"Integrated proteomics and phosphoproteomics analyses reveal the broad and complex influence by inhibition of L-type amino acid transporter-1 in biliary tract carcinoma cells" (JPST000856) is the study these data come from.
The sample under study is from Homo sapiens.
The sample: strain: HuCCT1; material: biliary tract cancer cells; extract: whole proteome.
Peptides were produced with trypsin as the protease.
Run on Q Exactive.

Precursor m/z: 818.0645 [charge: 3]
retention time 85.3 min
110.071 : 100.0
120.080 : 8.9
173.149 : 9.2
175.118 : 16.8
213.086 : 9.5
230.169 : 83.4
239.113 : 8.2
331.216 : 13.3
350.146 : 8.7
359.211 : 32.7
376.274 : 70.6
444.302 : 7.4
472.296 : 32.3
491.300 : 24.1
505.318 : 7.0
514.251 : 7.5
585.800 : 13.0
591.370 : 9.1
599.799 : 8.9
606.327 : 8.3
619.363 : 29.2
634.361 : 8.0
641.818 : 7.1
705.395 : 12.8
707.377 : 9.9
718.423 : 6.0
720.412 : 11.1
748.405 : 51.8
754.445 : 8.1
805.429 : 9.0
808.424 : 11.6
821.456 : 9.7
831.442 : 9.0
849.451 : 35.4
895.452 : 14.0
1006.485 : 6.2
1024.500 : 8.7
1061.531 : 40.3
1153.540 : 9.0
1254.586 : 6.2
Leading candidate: (tmt)-ELFQ(deam)TPDHTEESTTDDK(tmt) - 99%
Mods: a TMT 6/10/11-plex tag on the N-terminus, deamidation on Q4 and a TMT 6/10/11-plex tag on K17
Monoisotopic mass: 2451.1695 Da
Error: +0.9 ppm
Explained intensity: 87%
Bonds covered: 15 of 16
Order not shown by the fragments: P6-D7
Peak labels: y1 376.274, y2 491.300, y3 606.327, y4 707.377, y5 808.424, y6 895.452, y7 1024.500, y8 1153.540, y9 1254.586, b1 359.211, b2 472.296, b3 619.363, b4 748.405, b5 849.451, b7 1061.531, b8++ 599.799, y7-H2O 1006.485, b5-H2O 831.442, a1 331.216, a2 444.302, a3 591.370, a4 720.412, a5 821.456, internal-PD 213.086, internal-HT 239.113, internal-PDH 350.146, H immonium 110.071, F immonium 120.080, whole tag 230.169